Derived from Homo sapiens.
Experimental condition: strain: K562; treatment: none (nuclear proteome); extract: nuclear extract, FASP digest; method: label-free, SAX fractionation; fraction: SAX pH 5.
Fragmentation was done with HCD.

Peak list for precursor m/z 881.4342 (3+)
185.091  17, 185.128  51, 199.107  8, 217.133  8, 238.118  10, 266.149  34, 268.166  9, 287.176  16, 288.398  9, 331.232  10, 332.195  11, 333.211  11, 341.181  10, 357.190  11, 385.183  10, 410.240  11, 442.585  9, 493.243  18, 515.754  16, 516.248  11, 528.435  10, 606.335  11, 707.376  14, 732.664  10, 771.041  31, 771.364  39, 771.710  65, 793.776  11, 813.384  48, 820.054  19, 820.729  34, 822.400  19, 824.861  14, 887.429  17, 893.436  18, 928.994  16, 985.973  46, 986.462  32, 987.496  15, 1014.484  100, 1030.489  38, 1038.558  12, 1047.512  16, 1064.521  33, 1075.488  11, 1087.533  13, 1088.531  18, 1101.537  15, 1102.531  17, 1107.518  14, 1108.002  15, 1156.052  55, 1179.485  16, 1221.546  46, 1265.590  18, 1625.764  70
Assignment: LAFPSVGPTFPTYYAHADTLC[Carbamidomethyl]SVK
Probability: 99%
Other contenders: -
Mods: carbamidomethylation on C21
Chemical formula: C123H180N28O35S
Calculated mass: 2641.2887 Da
Order not shown by the fragments: L1-A2, S5-V6, P8-F10, P11-Y14, S22-K24
Fragment annotation: {"y3+": 333.211, "y4+": 493.243, "y5+": 606.335, "y6+": 707.376, "y7+": 822.400, "y8+": 893.436, "y9+": 1030.489, "y9++": 515.754, "y10+": 1101.537, "y14+": 1625.764, "y14++": 813.384, "y17++": 985.973, "y18++": 1014.484, "y20++": 1107.518, "y21++": 1156.052, "y21+++": 771.041, "b2+": 185.128, "b3+": 332.195, "y4-H2O++": 238.118, "PS internal": 185.091, "PT internal": 199.107, "PSVG internal": 341.181, "y10+ isotope": 1102.531}